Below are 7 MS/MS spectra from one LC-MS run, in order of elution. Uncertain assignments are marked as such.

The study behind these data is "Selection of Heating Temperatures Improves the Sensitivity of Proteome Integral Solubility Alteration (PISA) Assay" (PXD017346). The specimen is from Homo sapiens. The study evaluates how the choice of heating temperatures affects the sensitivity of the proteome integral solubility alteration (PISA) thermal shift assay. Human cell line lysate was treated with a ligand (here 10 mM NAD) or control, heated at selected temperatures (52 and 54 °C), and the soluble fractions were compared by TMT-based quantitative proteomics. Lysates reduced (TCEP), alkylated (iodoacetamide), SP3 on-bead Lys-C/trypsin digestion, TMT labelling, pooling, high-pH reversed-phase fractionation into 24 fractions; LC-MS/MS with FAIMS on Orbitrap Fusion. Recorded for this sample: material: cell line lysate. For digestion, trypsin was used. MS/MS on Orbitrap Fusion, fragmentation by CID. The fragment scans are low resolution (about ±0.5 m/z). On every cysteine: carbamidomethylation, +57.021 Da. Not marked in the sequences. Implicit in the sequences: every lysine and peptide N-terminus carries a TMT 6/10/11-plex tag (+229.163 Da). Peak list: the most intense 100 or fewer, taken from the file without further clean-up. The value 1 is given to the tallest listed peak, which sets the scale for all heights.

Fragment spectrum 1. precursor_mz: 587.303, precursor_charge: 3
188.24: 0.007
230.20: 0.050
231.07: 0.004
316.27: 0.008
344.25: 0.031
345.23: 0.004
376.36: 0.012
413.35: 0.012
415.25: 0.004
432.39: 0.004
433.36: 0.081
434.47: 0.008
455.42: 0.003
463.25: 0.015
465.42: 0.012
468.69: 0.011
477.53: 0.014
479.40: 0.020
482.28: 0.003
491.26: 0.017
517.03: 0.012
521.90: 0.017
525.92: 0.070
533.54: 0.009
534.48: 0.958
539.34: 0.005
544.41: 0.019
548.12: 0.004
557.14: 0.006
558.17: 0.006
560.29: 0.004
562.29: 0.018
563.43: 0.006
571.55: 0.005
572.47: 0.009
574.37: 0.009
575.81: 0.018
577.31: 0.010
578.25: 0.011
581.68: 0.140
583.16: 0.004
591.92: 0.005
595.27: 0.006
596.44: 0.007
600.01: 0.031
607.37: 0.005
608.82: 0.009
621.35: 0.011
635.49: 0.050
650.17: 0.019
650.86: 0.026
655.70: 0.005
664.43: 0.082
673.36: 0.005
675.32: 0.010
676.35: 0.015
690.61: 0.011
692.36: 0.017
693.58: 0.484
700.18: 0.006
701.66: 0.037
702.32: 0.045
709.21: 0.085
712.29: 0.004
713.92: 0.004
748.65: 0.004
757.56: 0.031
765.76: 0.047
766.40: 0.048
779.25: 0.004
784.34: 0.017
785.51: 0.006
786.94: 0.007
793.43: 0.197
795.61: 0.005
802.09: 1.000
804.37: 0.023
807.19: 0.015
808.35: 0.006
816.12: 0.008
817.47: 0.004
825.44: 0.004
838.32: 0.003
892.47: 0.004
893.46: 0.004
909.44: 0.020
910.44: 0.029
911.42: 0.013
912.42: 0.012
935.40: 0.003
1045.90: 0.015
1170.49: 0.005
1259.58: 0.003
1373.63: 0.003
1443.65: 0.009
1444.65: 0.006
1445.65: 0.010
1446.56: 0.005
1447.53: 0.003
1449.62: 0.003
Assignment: no reliable match

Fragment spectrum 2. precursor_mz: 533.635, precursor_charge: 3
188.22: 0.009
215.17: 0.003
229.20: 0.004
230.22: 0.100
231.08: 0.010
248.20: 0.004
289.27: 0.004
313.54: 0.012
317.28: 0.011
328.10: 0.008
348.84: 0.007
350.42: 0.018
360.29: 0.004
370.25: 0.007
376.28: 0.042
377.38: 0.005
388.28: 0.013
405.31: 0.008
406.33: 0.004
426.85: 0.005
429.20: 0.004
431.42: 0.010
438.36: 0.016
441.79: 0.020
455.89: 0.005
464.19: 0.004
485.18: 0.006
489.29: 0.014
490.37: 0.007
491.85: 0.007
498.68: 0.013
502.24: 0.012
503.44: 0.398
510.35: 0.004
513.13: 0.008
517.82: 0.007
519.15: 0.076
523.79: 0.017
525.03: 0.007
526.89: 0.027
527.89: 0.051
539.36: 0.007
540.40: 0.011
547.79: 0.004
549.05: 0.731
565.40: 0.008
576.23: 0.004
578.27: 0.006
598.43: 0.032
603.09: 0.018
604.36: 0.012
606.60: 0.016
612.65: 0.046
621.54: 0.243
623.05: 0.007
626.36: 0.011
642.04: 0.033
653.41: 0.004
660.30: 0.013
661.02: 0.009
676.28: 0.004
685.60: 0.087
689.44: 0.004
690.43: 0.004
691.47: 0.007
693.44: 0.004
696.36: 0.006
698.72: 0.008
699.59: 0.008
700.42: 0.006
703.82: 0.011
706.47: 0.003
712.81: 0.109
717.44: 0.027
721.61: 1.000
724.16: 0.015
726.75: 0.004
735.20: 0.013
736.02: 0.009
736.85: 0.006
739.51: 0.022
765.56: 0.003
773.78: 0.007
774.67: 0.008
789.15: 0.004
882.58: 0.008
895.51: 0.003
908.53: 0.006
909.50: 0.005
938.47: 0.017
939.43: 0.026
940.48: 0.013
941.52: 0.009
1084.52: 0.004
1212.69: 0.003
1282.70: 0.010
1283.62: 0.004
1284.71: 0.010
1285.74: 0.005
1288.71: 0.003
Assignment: no peptide assigned

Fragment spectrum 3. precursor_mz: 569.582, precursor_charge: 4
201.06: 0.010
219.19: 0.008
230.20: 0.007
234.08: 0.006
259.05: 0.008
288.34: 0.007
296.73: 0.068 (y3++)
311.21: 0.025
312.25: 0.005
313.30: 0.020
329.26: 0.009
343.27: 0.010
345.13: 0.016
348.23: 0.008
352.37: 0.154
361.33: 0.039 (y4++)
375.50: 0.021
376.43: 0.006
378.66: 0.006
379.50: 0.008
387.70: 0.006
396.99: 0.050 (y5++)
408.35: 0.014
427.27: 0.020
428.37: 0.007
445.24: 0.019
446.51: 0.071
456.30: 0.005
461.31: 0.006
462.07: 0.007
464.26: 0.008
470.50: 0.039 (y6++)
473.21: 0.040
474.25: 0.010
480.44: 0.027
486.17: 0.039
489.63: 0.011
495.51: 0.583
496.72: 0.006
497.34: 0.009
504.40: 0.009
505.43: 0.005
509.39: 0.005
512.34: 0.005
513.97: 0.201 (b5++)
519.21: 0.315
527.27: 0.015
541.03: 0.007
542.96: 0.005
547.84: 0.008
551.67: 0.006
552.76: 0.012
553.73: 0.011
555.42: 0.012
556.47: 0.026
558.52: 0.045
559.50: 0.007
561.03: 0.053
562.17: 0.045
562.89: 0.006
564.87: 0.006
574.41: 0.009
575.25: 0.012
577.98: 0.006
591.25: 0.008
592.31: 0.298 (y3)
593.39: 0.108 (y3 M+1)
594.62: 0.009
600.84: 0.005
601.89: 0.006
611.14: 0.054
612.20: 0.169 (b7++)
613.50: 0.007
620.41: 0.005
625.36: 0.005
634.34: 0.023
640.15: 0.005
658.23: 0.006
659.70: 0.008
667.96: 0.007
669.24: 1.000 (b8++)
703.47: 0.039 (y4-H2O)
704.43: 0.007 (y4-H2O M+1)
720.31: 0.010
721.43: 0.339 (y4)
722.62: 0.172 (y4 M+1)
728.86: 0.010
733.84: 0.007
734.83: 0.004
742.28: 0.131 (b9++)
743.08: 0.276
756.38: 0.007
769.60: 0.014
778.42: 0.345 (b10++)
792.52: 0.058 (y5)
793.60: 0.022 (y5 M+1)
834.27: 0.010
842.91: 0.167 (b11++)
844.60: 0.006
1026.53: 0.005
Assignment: KNPEVPVNFAEFS(-h2o)K
Estimated confidence: strong
Backbone bonds with an ion: 6 of 13 | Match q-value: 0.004

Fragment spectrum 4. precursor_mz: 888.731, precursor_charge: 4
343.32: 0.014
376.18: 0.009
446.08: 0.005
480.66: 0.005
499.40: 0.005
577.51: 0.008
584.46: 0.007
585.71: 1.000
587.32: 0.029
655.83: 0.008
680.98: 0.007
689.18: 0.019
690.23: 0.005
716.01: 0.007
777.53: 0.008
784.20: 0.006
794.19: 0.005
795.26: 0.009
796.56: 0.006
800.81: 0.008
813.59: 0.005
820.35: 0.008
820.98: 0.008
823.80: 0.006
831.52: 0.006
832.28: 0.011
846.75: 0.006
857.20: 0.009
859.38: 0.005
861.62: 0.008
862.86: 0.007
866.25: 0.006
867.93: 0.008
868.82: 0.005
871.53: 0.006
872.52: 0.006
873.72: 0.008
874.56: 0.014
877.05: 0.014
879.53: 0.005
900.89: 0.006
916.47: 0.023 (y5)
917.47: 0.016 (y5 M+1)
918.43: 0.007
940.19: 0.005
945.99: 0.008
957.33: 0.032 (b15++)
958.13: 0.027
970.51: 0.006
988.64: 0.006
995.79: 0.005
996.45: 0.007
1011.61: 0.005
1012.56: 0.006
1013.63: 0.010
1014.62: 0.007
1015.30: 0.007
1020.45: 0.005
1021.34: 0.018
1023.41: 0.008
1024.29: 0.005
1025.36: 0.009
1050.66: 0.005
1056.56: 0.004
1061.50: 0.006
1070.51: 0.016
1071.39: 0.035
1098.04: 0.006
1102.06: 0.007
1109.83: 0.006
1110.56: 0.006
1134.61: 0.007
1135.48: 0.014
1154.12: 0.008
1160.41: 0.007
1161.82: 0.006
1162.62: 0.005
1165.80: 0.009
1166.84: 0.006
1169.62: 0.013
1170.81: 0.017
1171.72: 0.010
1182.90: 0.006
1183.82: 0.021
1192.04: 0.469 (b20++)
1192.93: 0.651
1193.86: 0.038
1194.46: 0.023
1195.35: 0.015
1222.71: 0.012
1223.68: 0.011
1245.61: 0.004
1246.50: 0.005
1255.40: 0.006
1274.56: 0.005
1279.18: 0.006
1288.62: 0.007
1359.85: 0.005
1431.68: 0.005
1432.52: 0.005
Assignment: IPEQSVLLLHACAHNPTGVDPRPEQWK at M+1
Estimated confidence: weak

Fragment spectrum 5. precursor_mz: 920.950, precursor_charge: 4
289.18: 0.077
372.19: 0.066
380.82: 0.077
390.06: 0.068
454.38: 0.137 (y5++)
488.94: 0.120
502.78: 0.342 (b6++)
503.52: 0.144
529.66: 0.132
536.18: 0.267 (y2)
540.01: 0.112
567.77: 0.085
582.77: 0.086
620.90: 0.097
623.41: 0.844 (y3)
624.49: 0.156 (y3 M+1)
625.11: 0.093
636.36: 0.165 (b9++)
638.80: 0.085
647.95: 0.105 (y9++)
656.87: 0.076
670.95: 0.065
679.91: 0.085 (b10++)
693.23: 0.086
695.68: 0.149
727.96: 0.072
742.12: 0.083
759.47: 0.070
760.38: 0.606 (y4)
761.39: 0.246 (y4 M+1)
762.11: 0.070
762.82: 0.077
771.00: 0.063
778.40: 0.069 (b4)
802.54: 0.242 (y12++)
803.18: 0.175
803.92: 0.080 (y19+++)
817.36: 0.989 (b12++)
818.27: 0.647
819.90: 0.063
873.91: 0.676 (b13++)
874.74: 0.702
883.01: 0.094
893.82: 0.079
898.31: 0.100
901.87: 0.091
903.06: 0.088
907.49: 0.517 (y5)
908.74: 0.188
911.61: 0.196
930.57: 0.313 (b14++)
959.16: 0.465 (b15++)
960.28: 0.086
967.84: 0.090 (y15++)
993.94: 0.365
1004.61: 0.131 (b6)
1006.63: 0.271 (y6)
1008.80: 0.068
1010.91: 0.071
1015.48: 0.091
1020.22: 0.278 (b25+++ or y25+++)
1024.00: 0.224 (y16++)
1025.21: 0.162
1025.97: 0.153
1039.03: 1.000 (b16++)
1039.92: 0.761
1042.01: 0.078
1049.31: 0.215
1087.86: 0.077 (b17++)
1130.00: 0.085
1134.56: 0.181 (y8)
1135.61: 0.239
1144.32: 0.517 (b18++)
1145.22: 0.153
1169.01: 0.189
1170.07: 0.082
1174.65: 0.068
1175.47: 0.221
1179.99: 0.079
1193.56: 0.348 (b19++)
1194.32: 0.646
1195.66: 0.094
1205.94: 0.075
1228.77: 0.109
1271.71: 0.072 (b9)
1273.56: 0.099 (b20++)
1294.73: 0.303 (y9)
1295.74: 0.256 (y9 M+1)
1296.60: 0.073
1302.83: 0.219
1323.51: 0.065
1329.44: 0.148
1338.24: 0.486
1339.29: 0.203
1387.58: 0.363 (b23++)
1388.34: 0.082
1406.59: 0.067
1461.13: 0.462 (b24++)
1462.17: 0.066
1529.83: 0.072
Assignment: CMTRPEPGISCDLIGCPLVCGAVFHSCK at M+1
Estimated confidence: very strong
Backbone bonds with an ion: 18 of 27 | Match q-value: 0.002

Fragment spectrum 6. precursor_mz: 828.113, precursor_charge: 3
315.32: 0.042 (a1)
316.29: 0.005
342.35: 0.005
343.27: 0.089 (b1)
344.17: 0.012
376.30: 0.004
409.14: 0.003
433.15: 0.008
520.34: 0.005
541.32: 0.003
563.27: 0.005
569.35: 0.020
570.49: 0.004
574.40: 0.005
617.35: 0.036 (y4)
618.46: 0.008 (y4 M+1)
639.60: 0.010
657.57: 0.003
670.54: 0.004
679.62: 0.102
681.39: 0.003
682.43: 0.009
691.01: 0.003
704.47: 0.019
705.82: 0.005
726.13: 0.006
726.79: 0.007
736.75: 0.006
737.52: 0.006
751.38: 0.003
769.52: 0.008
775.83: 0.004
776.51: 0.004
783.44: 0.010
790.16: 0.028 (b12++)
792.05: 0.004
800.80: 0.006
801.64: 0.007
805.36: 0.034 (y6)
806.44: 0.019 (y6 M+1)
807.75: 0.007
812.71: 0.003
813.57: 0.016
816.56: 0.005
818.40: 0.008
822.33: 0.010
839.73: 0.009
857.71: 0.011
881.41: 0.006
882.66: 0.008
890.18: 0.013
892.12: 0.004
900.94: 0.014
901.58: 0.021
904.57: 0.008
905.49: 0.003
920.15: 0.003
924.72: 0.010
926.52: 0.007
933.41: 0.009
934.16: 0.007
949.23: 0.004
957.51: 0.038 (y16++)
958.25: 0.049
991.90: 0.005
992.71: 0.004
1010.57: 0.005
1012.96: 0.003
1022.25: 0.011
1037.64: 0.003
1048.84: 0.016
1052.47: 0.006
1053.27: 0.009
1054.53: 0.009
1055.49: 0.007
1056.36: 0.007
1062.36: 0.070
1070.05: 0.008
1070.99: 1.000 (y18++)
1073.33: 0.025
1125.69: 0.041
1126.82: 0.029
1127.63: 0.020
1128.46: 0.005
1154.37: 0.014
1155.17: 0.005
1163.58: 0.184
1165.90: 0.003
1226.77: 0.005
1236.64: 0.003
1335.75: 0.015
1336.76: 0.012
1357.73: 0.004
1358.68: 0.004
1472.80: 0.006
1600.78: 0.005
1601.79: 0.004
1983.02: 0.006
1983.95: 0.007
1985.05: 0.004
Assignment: IPEISIQDMTAQVTSPSGK with a sodium ion in place of a proton (+21.982 Da); the site is not settled
Estimated confidence: strong

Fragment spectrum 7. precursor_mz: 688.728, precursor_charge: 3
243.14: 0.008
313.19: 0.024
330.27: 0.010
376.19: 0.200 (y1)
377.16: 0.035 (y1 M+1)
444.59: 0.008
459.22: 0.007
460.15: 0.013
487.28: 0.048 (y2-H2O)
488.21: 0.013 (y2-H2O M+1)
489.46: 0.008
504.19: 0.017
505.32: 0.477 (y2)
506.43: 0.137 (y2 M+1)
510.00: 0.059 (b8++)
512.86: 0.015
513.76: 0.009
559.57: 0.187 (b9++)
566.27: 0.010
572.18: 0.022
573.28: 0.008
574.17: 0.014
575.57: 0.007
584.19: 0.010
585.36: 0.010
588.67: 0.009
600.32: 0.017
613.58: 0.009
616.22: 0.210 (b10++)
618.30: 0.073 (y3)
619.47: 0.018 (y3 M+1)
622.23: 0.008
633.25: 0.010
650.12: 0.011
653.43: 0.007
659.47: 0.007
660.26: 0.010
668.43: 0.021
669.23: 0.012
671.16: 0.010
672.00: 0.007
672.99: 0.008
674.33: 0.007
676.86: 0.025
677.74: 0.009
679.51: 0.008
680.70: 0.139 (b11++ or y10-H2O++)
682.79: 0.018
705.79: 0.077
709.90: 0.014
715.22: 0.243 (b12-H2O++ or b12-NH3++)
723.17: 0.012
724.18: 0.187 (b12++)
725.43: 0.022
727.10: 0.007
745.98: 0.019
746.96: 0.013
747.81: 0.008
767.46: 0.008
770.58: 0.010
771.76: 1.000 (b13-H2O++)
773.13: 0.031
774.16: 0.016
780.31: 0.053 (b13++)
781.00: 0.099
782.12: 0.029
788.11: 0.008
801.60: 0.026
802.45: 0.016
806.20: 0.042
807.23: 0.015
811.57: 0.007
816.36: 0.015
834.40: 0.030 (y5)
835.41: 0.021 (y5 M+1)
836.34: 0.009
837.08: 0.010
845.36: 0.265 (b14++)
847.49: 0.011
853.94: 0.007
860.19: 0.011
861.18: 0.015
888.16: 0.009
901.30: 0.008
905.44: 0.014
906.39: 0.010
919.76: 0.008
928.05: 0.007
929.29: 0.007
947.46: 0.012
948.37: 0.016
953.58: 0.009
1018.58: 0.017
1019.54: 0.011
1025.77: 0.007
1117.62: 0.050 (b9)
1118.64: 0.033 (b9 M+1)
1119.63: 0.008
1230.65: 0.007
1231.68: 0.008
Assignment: SAADLSMLVLESLEK
Estimated confidence: very strong
Backbone bonds with an ion: 6 of 14 | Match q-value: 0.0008